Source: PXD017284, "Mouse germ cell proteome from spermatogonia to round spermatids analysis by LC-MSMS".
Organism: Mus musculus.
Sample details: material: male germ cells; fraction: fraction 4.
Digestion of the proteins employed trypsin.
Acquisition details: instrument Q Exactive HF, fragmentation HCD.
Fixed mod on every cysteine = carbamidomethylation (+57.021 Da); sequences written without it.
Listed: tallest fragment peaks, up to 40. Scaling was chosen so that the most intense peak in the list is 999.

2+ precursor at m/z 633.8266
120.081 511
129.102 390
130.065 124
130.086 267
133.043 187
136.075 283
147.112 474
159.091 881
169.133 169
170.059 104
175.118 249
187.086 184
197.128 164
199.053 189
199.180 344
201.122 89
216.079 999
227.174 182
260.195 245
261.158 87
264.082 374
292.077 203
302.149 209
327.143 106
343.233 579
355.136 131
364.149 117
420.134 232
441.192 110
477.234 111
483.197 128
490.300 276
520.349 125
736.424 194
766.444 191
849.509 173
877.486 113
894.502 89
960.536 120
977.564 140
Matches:
#1 EGWQYLFPVK (99%)
Calculated mass: 1265.6445 Da
Share of listed intensity explained: 44%
Cleavages seen: 5 of 9
Source protein: Zinc finger FYVE domain-containing protein 26 (Zfyve26, Q5DU37)
Location: 1450-1459
Species: Mus musculus
Precursor neutral mass: 1265.639 Da
Stretches of unproven order: E1-W3, Y5-L6, P8-V9
Fragment annotation:
120.081	immonium F
129.102	y1-H2O
130.086	y1-NH3
136.075	immonium Y
147.112	y1
159.091	immonium W
343.233	y3
355.136	b3-H2O
483.197	b4-H2O
490.300	y4
766.444	y6
877.486	y7-NH3
894.502	y7